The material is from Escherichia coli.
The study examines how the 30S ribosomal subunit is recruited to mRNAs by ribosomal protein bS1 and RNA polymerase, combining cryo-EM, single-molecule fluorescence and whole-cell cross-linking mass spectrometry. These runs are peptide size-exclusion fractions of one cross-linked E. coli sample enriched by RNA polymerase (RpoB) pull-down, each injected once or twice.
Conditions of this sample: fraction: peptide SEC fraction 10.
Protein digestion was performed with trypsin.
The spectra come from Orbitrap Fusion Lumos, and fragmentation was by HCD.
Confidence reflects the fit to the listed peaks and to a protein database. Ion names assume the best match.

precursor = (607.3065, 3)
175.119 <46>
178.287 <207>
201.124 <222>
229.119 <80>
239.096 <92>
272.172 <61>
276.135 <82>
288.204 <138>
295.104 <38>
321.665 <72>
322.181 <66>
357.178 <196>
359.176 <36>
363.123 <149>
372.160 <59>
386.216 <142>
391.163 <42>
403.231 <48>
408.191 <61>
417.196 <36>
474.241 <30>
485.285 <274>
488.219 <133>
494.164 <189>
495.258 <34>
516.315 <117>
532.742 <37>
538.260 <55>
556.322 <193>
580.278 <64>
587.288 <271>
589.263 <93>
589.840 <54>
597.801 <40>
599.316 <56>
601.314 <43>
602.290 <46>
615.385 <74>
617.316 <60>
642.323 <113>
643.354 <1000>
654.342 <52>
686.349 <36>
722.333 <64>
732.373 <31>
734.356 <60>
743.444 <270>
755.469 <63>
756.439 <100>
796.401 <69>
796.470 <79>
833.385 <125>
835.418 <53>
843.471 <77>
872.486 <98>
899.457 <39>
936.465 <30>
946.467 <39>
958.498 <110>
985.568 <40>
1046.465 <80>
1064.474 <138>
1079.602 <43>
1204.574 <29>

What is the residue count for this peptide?
Peptide length = 16 residues.

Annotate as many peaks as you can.
175.119 y1 +R
272.172 y2 +P
386.216 y3 +N
485.285 y4 +V
556.322 y5 +A
643.354 y6 +S
322.181 y6^2
756.439 y7 +I
843.471 y8 +S
958.498 y9 +D
617.316 y11^2 +FQ
732.373 y13^2 +MV
796.401 y14^2 +Q
229.119 b2 +DI
357.178 b3 +Q
488.219 b4 +M
587.288 b5 +V
734.356 b6 +F
1064.474 b9 +QDS
1046.465 b9-H2O
201.124 a2
276.135 FQ internal
359.176 QMV internal
391.163 FQD internal

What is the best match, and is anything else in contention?
DIQMVFQDSISAVNPR
Chance of being right: 99%
Likely interfering peptide: ERAEISM(ox)LEGAVLDIR (3+), giving y2 288.204, y3 403.231, y4 516.315, b5 599.316, y5 615.385, b6 686.349, y7 743.444, b7 833.385, y8 872.486, b8 946.467, y9 985.568